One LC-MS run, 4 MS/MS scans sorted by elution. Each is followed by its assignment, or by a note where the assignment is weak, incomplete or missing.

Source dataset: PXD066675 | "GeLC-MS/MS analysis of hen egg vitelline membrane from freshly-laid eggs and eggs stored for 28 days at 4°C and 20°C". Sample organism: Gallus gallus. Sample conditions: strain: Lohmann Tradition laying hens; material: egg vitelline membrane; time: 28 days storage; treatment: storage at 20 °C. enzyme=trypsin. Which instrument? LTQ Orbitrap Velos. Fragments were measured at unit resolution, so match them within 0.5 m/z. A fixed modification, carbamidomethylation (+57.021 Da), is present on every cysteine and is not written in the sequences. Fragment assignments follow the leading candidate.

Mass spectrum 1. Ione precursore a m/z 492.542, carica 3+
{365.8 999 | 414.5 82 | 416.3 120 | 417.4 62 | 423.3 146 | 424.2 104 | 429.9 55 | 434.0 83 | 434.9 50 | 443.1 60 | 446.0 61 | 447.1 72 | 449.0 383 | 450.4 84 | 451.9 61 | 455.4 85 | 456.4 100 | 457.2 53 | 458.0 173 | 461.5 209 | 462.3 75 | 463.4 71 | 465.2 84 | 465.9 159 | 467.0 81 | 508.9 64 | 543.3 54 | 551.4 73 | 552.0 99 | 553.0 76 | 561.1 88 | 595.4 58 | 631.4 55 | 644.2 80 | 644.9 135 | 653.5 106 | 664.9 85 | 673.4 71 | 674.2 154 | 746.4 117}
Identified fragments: none made
Suggested sequence: unknown

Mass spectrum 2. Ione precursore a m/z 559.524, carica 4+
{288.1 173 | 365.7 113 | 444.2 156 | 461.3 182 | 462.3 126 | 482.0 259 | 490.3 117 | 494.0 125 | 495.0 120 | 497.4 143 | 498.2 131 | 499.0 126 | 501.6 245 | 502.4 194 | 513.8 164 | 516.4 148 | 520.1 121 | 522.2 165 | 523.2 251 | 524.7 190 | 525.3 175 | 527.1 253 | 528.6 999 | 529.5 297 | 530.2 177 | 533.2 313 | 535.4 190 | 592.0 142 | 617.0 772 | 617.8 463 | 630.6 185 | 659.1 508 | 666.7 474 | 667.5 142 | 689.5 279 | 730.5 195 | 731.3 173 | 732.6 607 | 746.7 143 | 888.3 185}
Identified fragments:
y4	516.4
y10 2+	617.0
y11 2+	666.7
y12 2+	730.5
y17 3+	659.1
b6	689.5
b4-H2O	444.2
Suggested sequence: TCSIINSQVFSACHNKVNR (prob. 90%)
Intensity explained: 26%

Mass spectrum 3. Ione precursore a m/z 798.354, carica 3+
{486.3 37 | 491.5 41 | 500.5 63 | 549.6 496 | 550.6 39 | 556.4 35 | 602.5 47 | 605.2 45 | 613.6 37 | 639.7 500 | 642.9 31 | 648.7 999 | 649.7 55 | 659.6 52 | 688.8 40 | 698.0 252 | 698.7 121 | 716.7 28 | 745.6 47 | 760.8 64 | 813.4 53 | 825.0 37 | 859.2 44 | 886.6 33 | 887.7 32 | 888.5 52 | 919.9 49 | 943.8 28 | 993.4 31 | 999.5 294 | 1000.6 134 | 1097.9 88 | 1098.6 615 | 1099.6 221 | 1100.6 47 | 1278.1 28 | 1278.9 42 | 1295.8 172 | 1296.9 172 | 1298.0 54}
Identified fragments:
y4	556.4
y5	613.6
y7	886.6
y10	1097.9
y12	1295.8
y12 2+	648.7
b6	602.5
b9	813.4
b10	999.5
b11	1098.6
b13	1296.9
b16-H2O 2+	745.6
y10 2+ or b11 2+	549.6
y12-H2O 2+ or b13-H2O 2+	639.7
b11 isotope	1099.6
b13 isotope	1298.0
Suggested sequence: GDPDGCGPGWVPTPGGCLGFFSR (prob. 99%)
Intensity explained: 74%

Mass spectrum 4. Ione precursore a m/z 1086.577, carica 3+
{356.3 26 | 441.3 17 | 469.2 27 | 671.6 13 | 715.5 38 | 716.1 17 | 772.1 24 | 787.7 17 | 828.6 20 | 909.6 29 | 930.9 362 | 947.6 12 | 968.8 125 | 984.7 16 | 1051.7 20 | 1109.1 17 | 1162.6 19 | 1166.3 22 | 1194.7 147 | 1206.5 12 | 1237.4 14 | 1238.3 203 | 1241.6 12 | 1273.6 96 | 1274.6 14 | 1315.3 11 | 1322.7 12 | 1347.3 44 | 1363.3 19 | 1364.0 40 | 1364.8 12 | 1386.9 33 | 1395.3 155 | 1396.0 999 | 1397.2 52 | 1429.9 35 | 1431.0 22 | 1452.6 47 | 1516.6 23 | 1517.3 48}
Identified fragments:
y12	1429.9
y12 2+	715.5
y13 2+	772.1
y18 2+	1051.7
y23 2+	1273.6
y25 2+	1395.3
y25 3+	930.9
y27 2+	1516.6
b3	356.3
b4	469.2
y12 isotope	1431.0
Suggested sequence: ILELPFASGDLSM(+15.99)LVLLPDEVSDLERIEK (prob. 90%)
Intensity explained: 29%